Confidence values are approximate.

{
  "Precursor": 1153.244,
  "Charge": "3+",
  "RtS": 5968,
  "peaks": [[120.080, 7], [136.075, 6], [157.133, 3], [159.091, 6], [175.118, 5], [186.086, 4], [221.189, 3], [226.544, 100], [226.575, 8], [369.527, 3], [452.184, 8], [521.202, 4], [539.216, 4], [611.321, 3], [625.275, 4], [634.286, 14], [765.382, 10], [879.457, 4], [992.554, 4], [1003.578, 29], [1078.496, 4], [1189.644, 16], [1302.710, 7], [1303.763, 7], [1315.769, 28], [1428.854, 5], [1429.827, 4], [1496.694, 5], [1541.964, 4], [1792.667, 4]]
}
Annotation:
120.08 F immonium
136.08 Y immonium
159.09 W immonium
175.12 y_1
1003.58 y_8
1078.50 b_11
1189.64 y_9
Call: AGAIASSVYEETAMDLFAEQALWPNIIMLFR
Probability correct: 60%
Other possibilities: n/a

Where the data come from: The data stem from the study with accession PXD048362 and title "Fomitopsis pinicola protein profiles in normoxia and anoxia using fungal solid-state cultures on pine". Sample: Fomitopsis pinicola. The protease here was trypsin. Source instrument: Orbitrap Exploris 480.